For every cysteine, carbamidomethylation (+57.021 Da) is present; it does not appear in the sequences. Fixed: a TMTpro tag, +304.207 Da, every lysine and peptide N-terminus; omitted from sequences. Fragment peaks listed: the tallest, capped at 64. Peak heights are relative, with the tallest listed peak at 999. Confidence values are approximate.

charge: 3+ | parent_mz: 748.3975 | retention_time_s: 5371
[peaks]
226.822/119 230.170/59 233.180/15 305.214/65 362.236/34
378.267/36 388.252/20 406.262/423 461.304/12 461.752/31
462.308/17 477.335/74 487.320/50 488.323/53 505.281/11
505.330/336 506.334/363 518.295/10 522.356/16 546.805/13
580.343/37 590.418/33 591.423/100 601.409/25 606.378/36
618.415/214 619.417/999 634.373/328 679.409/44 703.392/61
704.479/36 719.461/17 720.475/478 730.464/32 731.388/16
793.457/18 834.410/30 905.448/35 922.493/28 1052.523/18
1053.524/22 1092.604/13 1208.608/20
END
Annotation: y7 (834.410) | y8 (905.448) | y9 (1052.523) | y11 (1208.608) | b3 (580.343) | b4 (679.409) | b5 (793.457) | b6 (922.493) | b8 (1092.604) | whole tag (305.214) | y9 M+1 (1053.524)
Peptide: FGAVNELGVFAMTEQGLR (90%)
Modified residues: only the fixed ones
Molecular formula: C94[13C]7H160N24[15N]2O29S
Calculated monoisotopic mass: 2242.1741 Da
Matched intensity: 8%
Neutral mass: 2242.171 Da
Order not fixed by the main ion series: F1-A3, M12-R18

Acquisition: Protease: trypsin. Recorded on Orbitrap Fusion Lumos.